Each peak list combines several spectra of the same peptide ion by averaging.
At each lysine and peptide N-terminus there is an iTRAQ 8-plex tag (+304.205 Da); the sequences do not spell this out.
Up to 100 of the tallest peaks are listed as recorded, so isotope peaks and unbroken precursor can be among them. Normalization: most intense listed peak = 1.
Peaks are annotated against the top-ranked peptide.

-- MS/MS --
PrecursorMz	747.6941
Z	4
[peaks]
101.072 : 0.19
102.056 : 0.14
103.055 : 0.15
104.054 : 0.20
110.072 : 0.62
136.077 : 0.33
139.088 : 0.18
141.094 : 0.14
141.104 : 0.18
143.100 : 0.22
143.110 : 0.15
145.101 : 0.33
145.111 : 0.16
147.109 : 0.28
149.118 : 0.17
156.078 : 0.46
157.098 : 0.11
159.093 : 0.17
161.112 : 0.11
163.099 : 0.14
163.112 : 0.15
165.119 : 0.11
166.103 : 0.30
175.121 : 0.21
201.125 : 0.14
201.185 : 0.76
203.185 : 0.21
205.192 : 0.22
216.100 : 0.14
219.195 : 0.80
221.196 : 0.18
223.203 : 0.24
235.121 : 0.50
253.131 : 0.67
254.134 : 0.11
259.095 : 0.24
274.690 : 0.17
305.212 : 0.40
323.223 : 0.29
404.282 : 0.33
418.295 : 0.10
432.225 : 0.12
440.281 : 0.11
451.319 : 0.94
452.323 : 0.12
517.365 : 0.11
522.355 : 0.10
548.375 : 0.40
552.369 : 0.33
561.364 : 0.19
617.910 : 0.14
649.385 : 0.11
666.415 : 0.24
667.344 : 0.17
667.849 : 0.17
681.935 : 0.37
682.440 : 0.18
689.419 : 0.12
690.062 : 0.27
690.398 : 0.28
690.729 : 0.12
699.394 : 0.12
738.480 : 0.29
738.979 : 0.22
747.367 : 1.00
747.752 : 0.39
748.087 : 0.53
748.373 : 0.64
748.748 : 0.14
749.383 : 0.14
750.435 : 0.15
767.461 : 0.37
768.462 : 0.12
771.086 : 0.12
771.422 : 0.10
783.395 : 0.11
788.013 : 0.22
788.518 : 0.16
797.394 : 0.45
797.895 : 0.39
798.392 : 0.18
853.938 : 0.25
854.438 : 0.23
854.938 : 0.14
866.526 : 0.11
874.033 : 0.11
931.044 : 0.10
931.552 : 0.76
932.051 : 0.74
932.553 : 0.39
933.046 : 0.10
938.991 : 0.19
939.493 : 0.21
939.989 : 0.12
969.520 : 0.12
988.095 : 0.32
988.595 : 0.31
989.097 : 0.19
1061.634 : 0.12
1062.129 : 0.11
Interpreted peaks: y1 = 451.319 | y2 = 552.369 | y3 = 666.415 | y4 = 767.461 | y5 = 866.526 | b1 = 404.282 | b2 = 517.365 | b4 = 689.419 | b5++ = 561.364 | b6++ = 617.910 | b7++ = 681.935 | b8++ = 738.480 | b9++ = 788.013 | b11++ = 874.033 | b12++ = 931.552 | b13++ = 988.095 | b14++ = 1061.634 | y3-NH3 = 649.385 | y4-NH3 = 750.435 | imm Q = 101.072 | tag ion = 305.212 | y1 M+1 = 452.323 | b7++ M+1 = 682.440 | b8++ M+1 = 738.979 | y4 M+1 = 768.462 | b9++ M+1 = 788.518 | b12++ M+1 = 932.051 | b12++ M+2 = 932.553 | b12++ M+3 = 933.046 | b13++ M+1 = 988.595 | b13++ M+2 = 989.097 | b14++ M+1 = 1062.129
Match: VLGDKIQLVGDDLFVTNTK
Est. probability: 0.99
Modified residues: only the fixed ones; Molecular formula: C114[13C]21H227N32[15N]3O39; Calculated mass: 2986.7471 Da; Species: Escherichia coli

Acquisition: Organism of origin: Escherichia coli. MS2 fragmentation method: HCD.